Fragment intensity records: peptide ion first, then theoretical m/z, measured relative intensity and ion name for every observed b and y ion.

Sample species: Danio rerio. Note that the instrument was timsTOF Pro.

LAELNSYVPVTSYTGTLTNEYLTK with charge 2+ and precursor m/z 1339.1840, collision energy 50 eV
<pre>
248.16	45 <y2>
314.17	26 <b3>
361.24	100 <y3>
427.26	23 <b4>
524.31	69 <y4>
541.30	56 <b5>
628.33	83 <b6>
653.35	10 <y5>
767.39	11 <y6>
791.39	88 <b7>
868.44	46 <y7>
890.46	13 <b8>
981.53	27 <y8>
987.51	12 <b9>
1082.57	13 <y9>
1086.58	46 <b10>
1139.59	19 <y10>
1187.63	10 <b11>
1240.64	43 <y11>
1538.77	22 <b14>
</pre>

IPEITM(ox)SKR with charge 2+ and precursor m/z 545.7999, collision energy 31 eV
<pre>
211.14	7 <b2>
303.21	11 <y2>
340.19	44 <b3>
390.25	31 <y3>
453.27	12 <b4>
537.28	19 <y4>
554.32	2 <b5>
638.33	100 <y5>
701.35	5 <b6>
751.41	67 <y6>
880.46	68 <y7>
916.48	5 <b8>
977.51	54 <y8>
</pre>

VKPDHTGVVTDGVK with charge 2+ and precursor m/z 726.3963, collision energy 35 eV
<pre>
228.17	48 <b2>
246.18	29 <y2>
303.20	63 <y3>
418.23	74 <y4>
440.25	100 <b4>
519.28	69 <y5>
577.31	74 <b5>
618.35	56 <y6>
678.36	14 <b6>
717.41	33 <y7>
774.44	45 <y8>
875.48	88 <y9>
933.52	14 <b9>
1012.54	33 <y10>
1127.57	56 <y11>
1149.59	15 <b11>
1206.61	27 <b12>
1224.62	16 <y12>
</pre>

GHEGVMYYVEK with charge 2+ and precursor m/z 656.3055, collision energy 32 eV
<pre>
195.09	41 <b2>
276.16	60 <y2>
324.13	100 <b3>
375.22	76 <y3>
381.15	45 <b4>
480.22	22 <b5>
538.29	39 <y4>
611.26	57 <b6>
701.35	11 <y5>
774.32	38 <b7>
832.39	39 <y6>
931.46	39 <y7>
937.39	17 <b8>
988.48	46 <y8>
1036.46	17 <b9>
1117.52	17 <y9>
</pre>

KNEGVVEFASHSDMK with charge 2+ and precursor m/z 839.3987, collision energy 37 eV
<pre>
243.15	85 <b2>
278.15	61 <y2>
393.18	81 <y3>
429.21	78 <b4>
480.21	67 <y4>
528.28	100 <b5>
617.27	18 <y5>
627.35	13 <b6>
704.30	55 <y6>
756.39	13 <b7>
775.34	34 <y7>
903.46	58 <b8>
922.41	16 <y8>
1051.45	39 <y9>
</pre>

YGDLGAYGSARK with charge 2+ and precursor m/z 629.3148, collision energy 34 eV
<pre>
336.12	100 <b3>
374.25	14 <y3>
449.20	14 <b4>
461.28	5 <y4>
506.22	56 <b5>
518.30	57 <y5>
577.26	7 <b6>
681.37	83 <y6>
752.40	31 <y7>
809.43	92 <y8>
922.51	6 <y9>
1037.54	22 <y10>
1094.56	13 <y11>
</pre>

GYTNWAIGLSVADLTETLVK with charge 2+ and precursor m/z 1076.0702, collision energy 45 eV
<pre>
322.14	42 <b3>
359.27	20 <y3>
436.18	100 <b4>
460.31	32 <y4>
589.36	38 <y5>
622.26	44 <b5>
690.40	51 <y6>
693.30	74 <b6>
803.49	64 <y7>
806.38	37 <b7>
863.40	36 <b8>
918.51	36 <y8>
976.49	33 <b9>
989.55	11 <y9>
1063.52	43 <b10>
1088.62	25 <y10>
1162.59	71 <b11>
1175.65	57 <y11>
1233.63	35 <b12>
1288.74	36 <y12>
1345.76	19 <y13>
1348.65	13 <b13>
1458.84	12 <y14>
</pre>